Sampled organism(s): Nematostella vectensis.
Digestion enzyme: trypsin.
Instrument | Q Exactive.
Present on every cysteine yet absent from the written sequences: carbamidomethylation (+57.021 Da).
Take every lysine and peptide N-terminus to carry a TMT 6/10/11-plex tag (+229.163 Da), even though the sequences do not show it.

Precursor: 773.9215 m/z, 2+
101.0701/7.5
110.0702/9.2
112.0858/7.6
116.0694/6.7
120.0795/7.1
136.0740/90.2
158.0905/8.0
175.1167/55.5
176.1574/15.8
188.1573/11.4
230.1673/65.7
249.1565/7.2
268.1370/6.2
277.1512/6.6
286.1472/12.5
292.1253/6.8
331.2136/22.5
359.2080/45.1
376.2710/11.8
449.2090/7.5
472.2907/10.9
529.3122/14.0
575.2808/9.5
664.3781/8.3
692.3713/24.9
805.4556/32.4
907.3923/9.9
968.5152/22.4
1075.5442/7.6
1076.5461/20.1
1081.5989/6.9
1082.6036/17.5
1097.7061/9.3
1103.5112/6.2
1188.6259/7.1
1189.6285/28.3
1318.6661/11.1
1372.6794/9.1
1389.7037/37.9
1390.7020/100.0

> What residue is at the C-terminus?
Arginine, symbol R.

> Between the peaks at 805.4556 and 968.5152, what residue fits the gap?
The residue matching the gap of 163.0596 is tyrosine (Y), residue mass 163.0633.

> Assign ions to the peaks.
Y immonium 136.0740; tag ion 230.1673; y1 175.1167; b1 359.2080; b5 805.4556; b4 692.3713; a1 331.2136; b6 968.5152; b3 529.3122; y2-NH3 286.1472; b2 472.2907; a4 664.3781; y1-NH3 158.0905; R-NH3 immonium 112.0858; y8 1075.5442; y3-NH3 449.2090; Q immonium 101.0701; internal YL-CO 249.1565; y9 1188.6259; b7 1081.5989; internal YQ 292.1253; internal YL 277.1512

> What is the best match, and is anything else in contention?
ELGYLYLYQR (0.99)

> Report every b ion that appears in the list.
b1, b2, b3, b4, b5, b6 and b7.

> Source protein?
Ubiquitin carboxyl-terminal hydrolase (NEMVEDRAFT_v1g78936, A7REZ3), residues 773 to 782.